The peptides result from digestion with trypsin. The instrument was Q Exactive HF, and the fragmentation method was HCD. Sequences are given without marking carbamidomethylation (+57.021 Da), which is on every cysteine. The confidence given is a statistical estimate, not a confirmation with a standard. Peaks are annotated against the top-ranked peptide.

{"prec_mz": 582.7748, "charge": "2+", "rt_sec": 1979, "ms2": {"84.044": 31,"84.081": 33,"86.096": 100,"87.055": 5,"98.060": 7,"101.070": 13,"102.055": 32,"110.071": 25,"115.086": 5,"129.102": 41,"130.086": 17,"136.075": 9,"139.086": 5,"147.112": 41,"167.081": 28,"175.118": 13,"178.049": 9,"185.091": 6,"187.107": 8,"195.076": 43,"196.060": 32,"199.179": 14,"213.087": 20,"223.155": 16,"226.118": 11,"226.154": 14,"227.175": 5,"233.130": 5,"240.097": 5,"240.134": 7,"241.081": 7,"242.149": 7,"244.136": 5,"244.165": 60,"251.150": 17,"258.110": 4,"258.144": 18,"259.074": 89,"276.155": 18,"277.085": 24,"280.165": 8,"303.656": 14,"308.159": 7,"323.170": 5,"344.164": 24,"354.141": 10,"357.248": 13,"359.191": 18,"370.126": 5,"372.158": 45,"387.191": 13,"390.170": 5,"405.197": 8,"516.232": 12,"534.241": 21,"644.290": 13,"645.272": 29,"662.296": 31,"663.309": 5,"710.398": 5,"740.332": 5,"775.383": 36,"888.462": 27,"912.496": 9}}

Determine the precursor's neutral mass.
First m/z − 1.00728, then × 2: 1163.535 Da.

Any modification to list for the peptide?
Yes, this peptide carries oxidation on M2.

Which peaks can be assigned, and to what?
immonium E-H2O at 84.044, immonium K-NH3 at 84.081, immonium L/I at 86.096, immonium Q at 101.070, a1 at 102.055, y1-H2O at 129.102, y1-NH3 at 130.086, y1 at 147.112, internal-LL-CO at 199.179, b2-CH4SO at 213.087, internal-LL at 227.175, internal-QE-H2O at 240.097, internal-LQ at 242.149, internal-QE at 258.110, y2-H2O at 258.144, b2-H2O at 259.074, y2 at 276.155, b2 at 277.085, b3-H2O at 372.158, y3-H2O at 387.191, b3 at 390.170, y3 at 405.197, y4-H2O at 516.232, y4 at 534.241, y5-H2O at 644.290, y5-NH3 at 645.272, y5 at 662.296, y6 at 775.383, y7 at 888.462

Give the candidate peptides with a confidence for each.
EM[Oxidation]LLQEEEK
How sure: very strong, 99%
Runners-up: none close

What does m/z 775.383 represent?
m/z: 775.383 | Ion: y6 | Description: the last 6 residues (LQEEEK), charge 1+

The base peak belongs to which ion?
The ion immonium L/I gives the peak at m/z 86.096; it corresponds to the immonium ion of leucine or isoleucine.

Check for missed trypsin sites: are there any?
No site was missed.